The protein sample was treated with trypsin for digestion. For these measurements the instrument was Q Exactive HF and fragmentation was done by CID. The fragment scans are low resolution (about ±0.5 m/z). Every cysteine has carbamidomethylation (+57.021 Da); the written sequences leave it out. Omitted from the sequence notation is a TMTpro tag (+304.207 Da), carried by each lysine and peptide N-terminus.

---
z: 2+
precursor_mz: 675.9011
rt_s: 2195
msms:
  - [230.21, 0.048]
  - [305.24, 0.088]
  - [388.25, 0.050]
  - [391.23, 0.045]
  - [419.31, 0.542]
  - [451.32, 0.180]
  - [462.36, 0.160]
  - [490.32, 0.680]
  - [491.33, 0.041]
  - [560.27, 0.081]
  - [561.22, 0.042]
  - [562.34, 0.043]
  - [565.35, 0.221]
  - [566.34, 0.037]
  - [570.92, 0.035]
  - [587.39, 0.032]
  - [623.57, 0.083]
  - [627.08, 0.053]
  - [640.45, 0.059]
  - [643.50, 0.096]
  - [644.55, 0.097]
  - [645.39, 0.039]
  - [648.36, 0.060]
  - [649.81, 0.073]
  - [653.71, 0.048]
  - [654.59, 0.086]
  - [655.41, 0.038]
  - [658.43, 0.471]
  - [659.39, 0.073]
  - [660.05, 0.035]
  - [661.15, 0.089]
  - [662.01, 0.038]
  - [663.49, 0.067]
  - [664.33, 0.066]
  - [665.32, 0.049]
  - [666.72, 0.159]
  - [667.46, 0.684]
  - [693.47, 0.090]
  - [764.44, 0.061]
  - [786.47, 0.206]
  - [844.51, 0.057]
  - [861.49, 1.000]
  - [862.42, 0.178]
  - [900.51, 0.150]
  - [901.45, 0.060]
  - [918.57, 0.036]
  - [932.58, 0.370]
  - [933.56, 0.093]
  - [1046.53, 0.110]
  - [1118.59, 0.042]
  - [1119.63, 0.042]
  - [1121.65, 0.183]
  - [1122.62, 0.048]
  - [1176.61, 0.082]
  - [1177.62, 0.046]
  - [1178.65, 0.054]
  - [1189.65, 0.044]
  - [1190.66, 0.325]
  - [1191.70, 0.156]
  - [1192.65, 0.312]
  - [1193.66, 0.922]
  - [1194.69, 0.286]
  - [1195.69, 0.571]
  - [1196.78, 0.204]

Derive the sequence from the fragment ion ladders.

Precursor record: m/z 675.9011 | charge 2+ | neutral mass 1349.788 Da.

Start at 19.018 (water plus a proton) and follow the y series from the C-terminus:
y1 451.32: +432.30 = K(+304.21)
y2 565.35: +114.03 = N
y3 693.47: +128.12 = Q
y4 764.44: +70.97 = A
y5 861.49: +97.05 = P
y6 932.58: +71.09 = A
Last y ion to whole peptide (MH+): 418.21 = N with the terminal +304.21

Series: b; read from: N-terminus; start: a proton (1.007):
b1 419.31: +418.30 = N with the terminal +304.21
b2 490.32: +71.01 = A
b3 587.39: +97.07 = P
b4 658.43: +71.04 = A
b5 786.47: +128.04 = Q
b6 900.51: +114.04 = N
Delta mass, final b ion to full peptide (MH+ minus water): 432.27 = K(+304.21)

The matching peptide is NAPAQNK; 1349.791 Da is its calculated mass.

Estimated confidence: 0.99
Peaks accounted for: 451.32 y1, 565.35 y2, 693.47 y3, 764.44 y4, 861.49 y5, 932.58 y6, 419.31 b1, 490.32 b2, 587.39 b3, 658.43 b4, 786.47 b5, 900.51 b6, 844.51 y5-NH3, 640.45 b4-H2O, 391.23 a1, 462.36 a2, 666.72 prec-H2O++, 491.33 b2 isotope, 566.34 y2 isotope, 659.39 b4 isotope, 862.42 y5 isotope, 901.45 b6 isotope, 933.56 y6 isotope